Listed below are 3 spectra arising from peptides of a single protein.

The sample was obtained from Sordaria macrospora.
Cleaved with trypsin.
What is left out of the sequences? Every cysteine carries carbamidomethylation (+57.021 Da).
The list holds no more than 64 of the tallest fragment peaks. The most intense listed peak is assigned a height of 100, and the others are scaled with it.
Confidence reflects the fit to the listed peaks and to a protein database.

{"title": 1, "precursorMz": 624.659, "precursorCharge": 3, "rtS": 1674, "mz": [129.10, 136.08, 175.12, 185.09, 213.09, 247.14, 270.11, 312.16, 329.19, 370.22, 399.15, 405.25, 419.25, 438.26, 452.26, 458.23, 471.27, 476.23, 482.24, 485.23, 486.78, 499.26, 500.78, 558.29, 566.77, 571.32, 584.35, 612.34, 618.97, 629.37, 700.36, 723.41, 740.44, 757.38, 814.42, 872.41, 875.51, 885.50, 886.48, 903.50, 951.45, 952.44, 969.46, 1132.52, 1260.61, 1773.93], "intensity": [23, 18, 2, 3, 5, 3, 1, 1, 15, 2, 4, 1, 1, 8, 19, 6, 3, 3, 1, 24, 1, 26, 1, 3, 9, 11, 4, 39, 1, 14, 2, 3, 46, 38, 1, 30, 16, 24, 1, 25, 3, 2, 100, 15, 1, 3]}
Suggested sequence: RVNEIKYPDGELEGPR
Assignment confidence: very high
Peak identities:
136.08 → immonium Y
175.12 → y1
185.09 → internal PD-CO
213.09 → internal PD
270.11 → internal PDG
312.16 → y3-NH3
329.19 → y3
370.22 → b3
399.15 → internal PDGE
405.25 → internal IKY
452.26 → b7^2
458.23 → y4
471.27 → a4
476.23 → y9-H2O^2
482.24 → b4-NH3
485.23 → y9^2
499.26 → b4
500.78 → b8^2
558.29 → b9^2
566.77 → y10^2
571.32 → y5
584.35 → a5
612.34 → b5
700.36 → y6
723.41 → b6-NH3
740.44 → b6
757.38 → y7
872.41 → y8
875.51 → a7
885.50 → b7-H2O
886.48 → b7-NH3
903.50 → b7
951.45 → y9-H2O
952.44 → y9-NH3
969.46 → y9
1132.52 → y10

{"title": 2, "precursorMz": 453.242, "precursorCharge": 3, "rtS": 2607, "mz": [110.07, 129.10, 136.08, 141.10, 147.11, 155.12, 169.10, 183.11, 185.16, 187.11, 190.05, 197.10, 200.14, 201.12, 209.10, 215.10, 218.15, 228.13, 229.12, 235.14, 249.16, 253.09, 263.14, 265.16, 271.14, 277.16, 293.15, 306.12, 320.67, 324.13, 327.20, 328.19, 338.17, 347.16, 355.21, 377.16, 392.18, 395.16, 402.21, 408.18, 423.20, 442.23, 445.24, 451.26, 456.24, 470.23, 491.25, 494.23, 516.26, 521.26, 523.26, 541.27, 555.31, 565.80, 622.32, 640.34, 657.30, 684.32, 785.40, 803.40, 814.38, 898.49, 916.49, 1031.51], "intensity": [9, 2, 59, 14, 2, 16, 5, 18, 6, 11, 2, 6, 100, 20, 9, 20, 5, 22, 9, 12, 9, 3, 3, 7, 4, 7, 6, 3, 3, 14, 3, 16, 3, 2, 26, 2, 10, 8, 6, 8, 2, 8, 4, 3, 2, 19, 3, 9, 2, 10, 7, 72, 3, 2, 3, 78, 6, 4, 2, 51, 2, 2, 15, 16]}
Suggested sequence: NIVDLYVADHAK
Assignment confidence: very high
Peak identities:
110.07 → immonium H
129.10 → y1-H2O
136.08 → immonium Y
147.11 → y1
187.11 → internal VD-CO
200.14 → a2
201.12 → y2-NH3
209.10 → internal HA
215.10 → internal VD
218.15 → y2
228.13 → b2
229.12 → internal DL
235.14 → internal YV-CO
249.16 → internal LY-CO
253.09 → internal DH
263.14 → internal YV
271.14 → y5^2
277.16 → internal LY
320.67 → y6^2
324.13 → internal ADH
327.20 → b3
328.19 → internal IVD
355.21 → y3
392.18 → internal DLY
402.21 → y7^2
423.20 → internal VADH
442.23 → b4
470.23 → y4
491.25 → internal VDLY
516.26 → y9^2
523.26 → y5-H2O
541.27 → y5
555.31 → b5
565.80 → y10^2
622.32 → y6-H2O
640.34 → y6
785.40 → y7-H2O
803.40 → y7
916.49 → y8
1031.51 → y9

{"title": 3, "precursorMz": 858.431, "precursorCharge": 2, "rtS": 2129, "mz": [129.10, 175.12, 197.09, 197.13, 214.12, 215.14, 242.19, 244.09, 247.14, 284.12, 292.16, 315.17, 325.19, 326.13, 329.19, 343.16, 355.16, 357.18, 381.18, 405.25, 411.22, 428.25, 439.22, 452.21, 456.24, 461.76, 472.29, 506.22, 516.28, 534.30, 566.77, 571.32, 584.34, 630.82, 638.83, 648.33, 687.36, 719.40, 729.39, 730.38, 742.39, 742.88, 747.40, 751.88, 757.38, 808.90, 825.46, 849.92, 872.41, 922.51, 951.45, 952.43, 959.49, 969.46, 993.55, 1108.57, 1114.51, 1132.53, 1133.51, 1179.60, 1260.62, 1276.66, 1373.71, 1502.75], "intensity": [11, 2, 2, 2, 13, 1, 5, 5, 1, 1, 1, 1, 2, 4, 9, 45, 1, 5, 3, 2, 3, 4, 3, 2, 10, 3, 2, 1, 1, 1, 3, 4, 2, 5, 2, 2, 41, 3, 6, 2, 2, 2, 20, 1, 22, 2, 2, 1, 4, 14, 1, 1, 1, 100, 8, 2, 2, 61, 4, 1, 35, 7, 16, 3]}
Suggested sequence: VNEIKYPDGELEGPR
Assignment confidence: very high
Peak identities:
175.12 → y1
197.09 → b2-NH3
214.12 → b2
242.19 → internal IK
244.09 → internal NE
284.12 → internal EGP
292.16 → internal KY
315.17 → a3
326.13 → b3-NH3
329.19 → y3
343.16 → b3
357.18 → internal NEI
405.25 → internal IKY
428.25 → a4
439.22 → b4-NH3
456.24 → b4
534.30 → internal EIKY
566.77 → y10^2
571.32 → y5
584.34 → b5
630.82 → y11^2
687.36 → y12^2
719.40 → a6
729.39 → b6-H2O
730.38 → b6-NH3
742.88 → y13-H2O^2
747.40 → b6
751.88 → y13^2
757.38 → y7
808.90 → y14^2
849.92 → parent-NH3^2
872.41 → y8
951.45 → y9-H2O
952.43 → y9-NH3
959.49 → b8
969.46 → y9
1114.51 → y10-H2O
1132.53 → y10
1260.62 → y11
1373.71 → y12
1502.75 → y13
Looks chimeric with: ITQPPADAPPNAAPTVR (2+), giving b2 215.14, y4 472.29, y8 825.46, y9 922.51, y10 993.55, y11 1108.57, y13 1276.66

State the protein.
Uncharacterized protein (SMACR_00428, A0A8S8ZR55).

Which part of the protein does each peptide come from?
NIVDLYVADHAK (65-76), RVNEIKYPDGELEGPR (216-231), VNEIKYPDGELEGPR (217-231).

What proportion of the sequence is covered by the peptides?
In residues: 28 of 346, or 8%.